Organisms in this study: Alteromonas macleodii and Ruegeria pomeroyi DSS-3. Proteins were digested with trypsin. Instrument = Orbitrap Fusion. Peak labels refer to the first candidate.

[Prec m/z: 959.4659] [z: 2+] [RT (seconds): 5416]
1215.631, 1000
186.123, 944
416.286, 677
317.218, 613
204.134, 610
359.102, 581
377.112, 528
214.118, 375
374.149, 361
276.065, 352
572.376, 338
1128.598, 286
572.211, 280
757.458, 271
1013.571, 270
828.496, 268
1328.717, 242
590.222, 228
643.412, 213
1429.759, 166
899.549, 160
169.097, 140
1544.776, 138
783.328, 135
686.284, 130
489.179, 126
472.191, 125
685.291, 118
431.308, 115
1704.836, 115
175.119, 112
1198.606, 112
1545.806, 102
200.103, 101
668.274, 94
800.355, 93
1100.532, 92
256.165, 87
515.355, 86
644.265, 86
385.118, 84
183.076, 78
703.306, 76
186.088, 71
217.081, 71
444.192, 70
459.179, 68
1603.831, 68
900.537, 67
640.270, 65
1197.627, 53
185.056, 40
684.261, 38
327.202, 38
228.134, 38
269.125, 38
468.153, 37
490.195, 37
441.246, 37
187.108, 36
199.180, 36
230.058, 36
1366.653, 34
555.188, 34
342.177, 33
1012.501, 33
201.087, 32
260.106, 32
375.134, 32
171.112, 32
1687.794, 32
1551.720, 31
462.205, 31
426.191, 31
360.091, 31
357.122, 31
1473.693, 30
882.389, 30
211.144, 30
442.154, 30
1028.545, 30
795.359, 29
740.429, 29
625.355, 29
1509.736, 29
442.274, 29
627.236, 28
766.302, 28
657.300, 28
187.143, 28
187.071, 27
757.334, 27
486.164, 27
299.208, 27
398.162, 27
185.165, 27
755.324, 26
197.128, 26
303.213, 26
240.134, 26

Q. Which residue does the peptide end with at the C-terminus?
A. Residue: lysine (K).

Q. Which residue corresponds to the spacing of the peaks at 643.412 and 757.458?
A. Gap: 114.046 | Match: asparagine (N) | Residue mass: 114.043

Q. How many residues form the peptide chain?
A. Length: 19 residues.

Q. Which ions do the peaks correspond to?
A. 171.112 -> internal-LG | 186.088 -> internal-NA | 186.123 -> a2 | 187.108 -> y2-NH3 | 204.134 -> y2 | 214.118 -> b2 | 217.081 -> internal-DT | 228.134 -> internal-AGV | 256.165 -> internal-GVV | 260.106 -> internal-VC(+57.02) | 276.065 -> internal-C(+57.02)D | 299.208 -> y3-H2O | 317.218 -> y3 | 327.202 -> internal-AGVV | 342.177 -> internal-NAGV | 357.122 -> b3-NH3 | 359.102 -> internal-C(+57.02)DT-H2O | 374.149 -> b3 | 375.134 -> internal-VC(+57.02)D | 377.112 -> internal-C(+57.02)DT | 416.286 -> y4 | 489.179 -> b4 | 490.195 -> internal-C(+57.02)DTI | 515.355 -> y5 | 572.211 -> b5-H2O | 572.376 -> y6 | 590.222 -> b5 | 643.412 -> y7 | 685.291 -> b6-H2O | 686.284 -> b6-NH3 | 703.306 -> b6 | 740.429 -> y8-NH3 | 757.458 -> y8 | 828.496 -> y9 | 1013.571 -> y11 | 1128.598 -> y12 | 1197.627 -> y13-H2O | 1198.606 -> y13-NH3 | 1215.631 -> y13 | 1328.717 -> y14 | 1429.759 -> y15 | 1544.776 -> y16 | 1687.794 -> y17-NH3

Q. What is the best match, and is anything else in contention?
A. {"NVC(+57.02)DTISDNAANAGVVLGK": "99%"}